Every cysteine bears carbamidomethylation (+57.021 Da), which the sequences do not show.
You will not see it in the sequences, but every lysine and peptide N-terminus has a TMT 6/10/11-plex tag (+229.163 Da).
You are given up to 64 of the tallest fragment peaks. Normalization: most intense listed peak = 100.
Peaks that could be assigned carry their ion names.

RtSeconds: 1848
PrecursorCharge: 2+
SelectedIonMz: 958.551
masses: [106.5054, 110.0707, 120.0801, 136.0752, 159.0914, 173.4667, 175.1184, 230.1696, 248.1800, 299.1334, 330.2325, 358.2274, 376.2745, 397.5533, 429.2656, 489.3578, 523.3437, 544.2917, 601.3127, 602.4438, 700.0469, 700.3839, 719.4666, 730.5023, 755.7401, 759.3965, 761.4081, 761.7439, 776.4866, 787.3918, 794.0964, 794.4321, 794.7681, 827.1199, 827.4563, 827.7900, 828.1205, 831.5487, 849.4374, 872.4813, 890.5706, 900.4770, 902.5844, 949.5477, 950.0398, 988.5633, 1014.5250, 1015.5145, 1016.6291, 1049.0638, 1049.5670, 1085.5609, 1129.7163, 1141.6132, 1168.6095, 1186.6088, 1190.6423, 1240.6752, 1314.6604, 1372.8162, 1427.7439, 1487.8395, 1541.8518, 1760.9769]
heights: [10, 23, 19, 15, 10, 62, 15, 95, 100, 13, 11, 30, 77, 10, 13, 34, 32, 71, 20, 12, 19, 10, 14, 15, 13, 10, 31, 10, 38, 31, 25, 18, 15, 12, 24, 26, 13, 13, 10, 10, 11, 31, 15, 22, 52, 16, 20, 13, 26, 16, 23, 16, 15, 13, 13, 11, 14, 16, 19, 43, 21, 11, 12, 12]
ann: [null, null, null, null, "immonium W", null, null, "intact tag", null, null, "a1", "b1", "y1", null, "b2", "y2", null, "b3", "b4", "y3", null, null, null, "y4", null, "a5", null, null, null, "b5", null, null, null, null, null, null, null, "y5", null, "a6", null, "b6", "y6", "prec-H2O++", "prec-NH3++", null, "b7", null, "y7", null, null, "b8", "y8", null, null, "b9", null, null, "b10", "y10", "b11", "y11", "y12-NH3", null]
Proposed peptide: QADGWLNATQILK (prob. 0.99)
Molecular formula: C81[13C]8H144N20[15N]2O24
Monoisotopic mass: 1915.0933 Da
Backbone bonds with an ion: 12 of 12
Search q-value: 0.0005
Precursor neutral mass: 1915.087 Da
Order not shown by the fragments: none

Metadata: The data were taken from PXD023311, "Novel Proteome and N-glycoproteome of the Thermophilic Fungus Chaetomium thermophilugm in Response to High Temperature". The sample originates from Thermochaetoides thermophila. Experimental condition: strain: CGMCC 3.17990; material: mycelium; medium: CCM medium; time: 3 days growth; temperature: 30, 50 and 55 °C mixed in one TMT set; fraction: 16. Protein digestion was performed with trypsin. Spectra were acquired by HCD fragmentation; the instrument was Q Exactive Plus.